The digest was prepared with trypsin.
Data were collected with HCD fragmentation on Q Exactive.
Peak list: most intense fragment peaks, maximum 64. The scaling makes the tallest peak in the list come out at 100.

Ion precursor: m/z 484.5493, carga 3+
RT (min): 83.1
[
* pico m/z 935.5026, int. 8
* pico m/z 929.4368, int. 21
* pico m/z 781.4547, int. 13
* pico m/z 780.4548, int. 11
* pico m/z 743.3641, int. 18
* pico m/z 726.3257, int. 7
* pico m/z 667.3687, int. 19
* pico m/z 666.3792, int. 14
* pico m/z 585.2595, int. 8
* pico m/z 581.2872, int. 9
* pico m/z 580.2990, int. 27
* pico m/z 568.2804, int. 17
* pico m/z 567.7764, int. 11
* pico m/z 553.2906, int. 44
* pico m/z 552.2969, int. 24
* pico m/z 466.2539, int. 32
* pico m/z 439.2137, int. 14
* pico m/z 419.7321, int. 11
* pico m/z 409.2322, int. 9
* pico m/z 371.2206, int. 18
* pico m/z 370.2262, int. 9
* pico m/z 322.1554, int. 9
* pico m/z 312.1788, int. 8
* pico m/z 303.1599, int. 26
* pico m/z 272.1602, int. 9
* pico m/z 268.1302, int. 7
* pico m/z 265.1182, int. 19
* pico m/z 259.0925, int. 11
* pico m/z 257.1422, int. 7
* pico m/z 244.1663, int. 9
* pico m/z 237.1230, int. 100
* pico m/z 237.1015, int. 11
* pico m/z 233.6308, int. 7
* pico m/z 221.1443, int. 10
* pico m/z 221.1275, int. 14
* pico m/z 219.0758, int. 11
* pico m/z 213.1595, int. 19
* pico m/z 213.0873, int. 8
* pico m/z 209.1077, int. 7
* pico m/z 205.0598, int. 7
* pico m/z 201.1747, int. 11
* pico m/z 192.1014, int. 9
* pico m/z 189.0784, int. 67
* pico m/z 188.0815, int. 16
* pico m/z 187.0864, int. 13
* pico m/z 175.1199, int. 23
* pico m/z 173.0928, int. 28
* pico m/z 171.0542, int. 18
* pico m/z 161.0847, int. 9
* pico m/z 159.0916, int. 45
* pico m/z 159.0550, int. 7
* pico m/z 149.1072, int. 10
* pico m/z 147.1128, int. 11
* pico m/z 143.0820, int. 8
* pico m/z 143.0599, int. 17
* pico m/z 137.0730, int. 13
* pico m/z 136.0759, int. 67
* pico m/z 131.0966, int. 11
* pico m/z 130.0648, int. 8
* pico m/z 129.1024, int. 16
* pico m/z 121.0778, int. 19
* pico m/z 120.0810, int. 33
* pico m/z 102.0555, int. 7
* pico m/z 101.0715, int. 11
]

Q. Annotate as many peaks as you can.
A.
175.1199 y1
312.1788 y2
409.2322 y3
466.2539 y4
233.6308 y4(2+)
580.2990 y5
743.3641 y6
929.4368 y7
265.1182 b2
726.3257 y6-NH3
585.2595 y9-H2O(2+)
237.1230 a2
102.0555 Imm-E
136.0759 Imm-Y
159.0916 Imm-W

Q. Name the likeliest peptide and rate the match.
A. TYEEWYNGPHR
Match confidence: 99%

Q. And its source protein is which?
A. Probable N-acetyl-gamma-glutamyl-phosphate reductase, chloroplastic (LOC112285375, A0A2K1K8B6), residues 177 to 187; it is shared, with other genes numbering 1.